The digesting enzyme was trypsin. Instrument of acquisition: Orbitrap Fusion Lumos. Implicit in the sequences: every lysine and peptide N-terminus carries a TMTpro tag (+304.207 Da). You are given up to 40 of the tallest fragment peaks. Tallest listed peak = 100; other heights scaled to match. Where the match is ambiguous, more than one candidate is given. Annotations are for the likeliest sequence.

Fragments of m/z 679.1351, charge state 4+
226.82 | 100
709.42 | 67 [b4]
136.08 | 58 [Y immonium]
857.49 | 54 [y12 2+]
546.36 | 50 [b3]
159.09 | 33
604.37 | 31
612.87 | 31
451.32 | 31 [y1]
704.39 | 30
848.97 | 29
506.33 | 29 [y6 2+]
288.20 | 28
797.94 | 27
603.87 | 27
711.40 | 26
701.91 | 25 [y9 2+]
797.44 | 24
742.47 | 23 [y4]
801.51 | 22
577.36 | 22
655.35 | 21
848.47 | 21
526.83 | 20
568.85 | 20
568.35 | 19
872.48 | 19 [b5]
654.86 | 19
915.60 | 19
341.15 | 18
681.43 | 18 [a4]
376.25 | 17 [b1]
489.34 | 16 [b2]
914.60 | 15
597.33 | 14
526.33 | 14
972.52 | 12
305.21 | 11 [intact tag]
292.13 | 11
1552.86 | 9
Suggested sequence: ALGYYQPTIEFDLRPPPK [0.99]
Mods: only the fixed ones
Formula: C116[13C]14H199N25[15N]4O33
Backbone bonds with an ion: 10 of 17
Observed mass: 2712.511 Da
Order not fixed by the main ion series: P7-I9, E10-D12, L13-R14